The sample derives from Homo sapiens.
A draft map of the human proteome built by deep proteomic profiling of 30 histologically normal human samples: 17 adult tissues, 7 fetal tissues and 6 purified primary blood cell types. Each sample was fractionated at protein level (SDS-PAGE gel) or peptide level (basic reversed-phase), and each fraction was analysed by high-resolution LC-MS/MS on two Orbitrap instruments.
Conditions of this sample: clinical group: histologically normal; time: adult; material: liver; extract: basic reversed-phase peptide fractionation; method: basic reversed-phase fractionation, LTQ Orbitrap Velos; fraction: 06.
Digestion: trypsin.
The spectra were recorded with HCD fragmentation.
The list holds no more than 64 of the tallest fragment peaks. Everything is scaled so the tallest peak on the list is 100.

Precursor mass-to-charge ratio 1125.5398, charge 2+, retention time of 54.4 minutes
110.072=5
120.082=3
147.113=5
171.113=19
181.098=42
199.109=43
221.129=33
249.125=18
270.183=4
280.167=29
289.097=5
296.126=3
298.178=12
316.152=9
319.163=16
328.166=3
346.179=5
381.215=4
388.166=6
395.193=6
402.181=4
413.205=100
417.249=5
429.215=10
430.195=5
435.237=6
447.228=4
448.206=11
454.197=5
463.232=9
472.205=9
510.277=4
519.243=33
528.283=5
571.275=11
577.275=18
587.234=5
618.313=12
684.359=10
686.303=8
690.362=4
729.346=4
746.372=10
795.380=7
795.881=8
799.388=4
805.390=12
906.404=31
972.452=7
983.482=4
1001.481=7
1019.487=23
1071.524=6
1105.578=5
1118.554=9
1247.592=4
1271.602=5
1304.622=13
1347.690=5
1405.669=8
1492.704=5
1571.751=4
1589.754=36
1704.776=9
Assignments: 413.205 = int PTVN(deam), 199.109 = int PT, 181.098 = int PT-H2O, 1589.754 = y15, 221.129 = a2, 519.243 = y5, 906.404 = y8, 280.167 = int PTV-H2O, 1019.487 = y9, 171.113 = int VA, 249.125 = b2, 319.163 = y3, 1304.622 = y12, 618.313 = y6, 298.178 = int PTV, 571.275 = int PSTGEV, 448.206 = y4, 429.215 = b4-H2O, 746.372 = y7, 1118.554 = y10, 316.152 = int TVN(deam), 1704.776 = y16, 472.205 = int PSTGE, 795.881 = y15²⁺ M+1, 1405.669 = y13, 1001.481 = y19²⁺, 795.380 = y15²⁺, 388.166 = int C(cam)QV, 346.179 = b3, 1492.704 = y14, 289.097 = int C(cam)Q, 147.113 = y1, 430.195 = y4-H2O, 528.283 = b5-H2O, 447.228 = b4, 1247.592 = y11, 402.181 = int IC(cam)Q, 1571.751 = y15-H2O, 729.346 = y7-NH3, 120.082 = immonium F, 328.166 = b3-H2O
Proposed sequence: TFPTVN(deam)PSTGEVIC(cam)QVAEGDK
Probability: 0.99
Chemical formula: C96H152N24O36S
Share of listed intensity explained: 81%
Bond coverage: 18 of 20
Source protein: Aldehyde dehydrogenase, mitochondrial (ALDH2, P05091)
Protein's organism: Homo sapiens
Order not fixed by the main ion series: T1-F2, G19-D20